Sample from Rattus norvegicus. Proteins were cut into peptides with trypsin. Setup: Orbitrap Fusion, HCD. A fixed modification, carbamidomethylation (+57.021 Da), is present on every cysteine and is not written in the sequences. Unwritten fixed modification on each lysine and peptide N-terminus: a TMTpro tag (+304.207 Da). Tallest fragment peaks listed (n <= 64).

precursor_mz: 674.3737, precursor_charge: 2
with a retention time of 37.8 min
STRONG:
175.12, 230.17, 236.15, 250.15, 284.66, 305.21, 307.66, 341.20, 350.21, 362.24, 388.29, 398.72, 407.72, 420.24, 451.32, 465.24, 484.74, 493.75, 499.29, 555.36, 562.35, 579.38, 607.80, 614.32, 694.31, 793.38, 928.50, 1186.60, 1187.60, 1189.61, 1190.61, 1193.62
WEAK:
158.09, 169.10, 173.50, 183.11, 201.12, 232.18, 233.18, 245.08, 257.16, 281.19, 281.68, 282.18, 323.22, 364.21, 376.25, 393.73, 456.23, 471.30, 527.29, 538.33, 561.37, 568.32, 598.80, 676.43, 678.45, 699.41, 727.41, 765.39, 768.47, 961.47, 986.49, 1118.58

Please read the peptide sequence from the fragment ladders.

The neutral mass calculated from the precursor m/z 674.3737 and charge 2+ is 1346.733 Da.

In the y series, reading runs from the C-terminus and begins at water plus a proton (19.018):
y1 175.12: +156.10 = R
y ion 555.36: +380.24 = an open gap
y ion 768.47: +213.11 = maybe G + R, or N + V; order not shown
y ion 928.50: +160.03 = C(+57.02)
Interval from the last y ion to the full peptide (MH+): 419.24 = D with the terminal +304.21

Here is the b series, read from the N-terminus and starting from a proton (1.007):
b1 420.24: +419.23 = D with the terminal +304.21
b ion 694.31: +274.07 = maybe C(+57.02) + N; order not shown
b ion 793.38: +99.07 = V
b ion 961.47: +168.09 = maybe A + P; order not shown
Taking water and the last b ion from MH+ leaves 368.26 = an open gap

Joining the ladders at b 694.31 and y 768.47: 114.03 = possibly N, or G + G
Joining the ladders at b 961.47 and y 175.12: 212.16 = maybe L/I + V; order not shown

Partial sequence: DC(114.03 Da)V(168.09 Da)(212.16 Da)R.

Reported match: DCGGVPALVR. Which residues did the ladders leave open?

GG accounts for the 114.03 gap (calc. 114.043).
PA accounts for the 168.09 gap (calc. 168.090).
LV accounts for the 212.16 gap (calc. 212.152).
Its calculated mass is 1346.730 Da, and the precursor gives 1346.733.

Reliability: 99%
Matched peaks:
928.50 → y9
175.12 → y1
305.21 → intact tag
793.38 → b5
420.24 → b1
555.36 → y5
694.31 → b4
538.33 → y5-NH3
765.39 → a5
158.09 → y1-NH3
768.47 → y8
257.16 → y2-NH3
961.47 → b7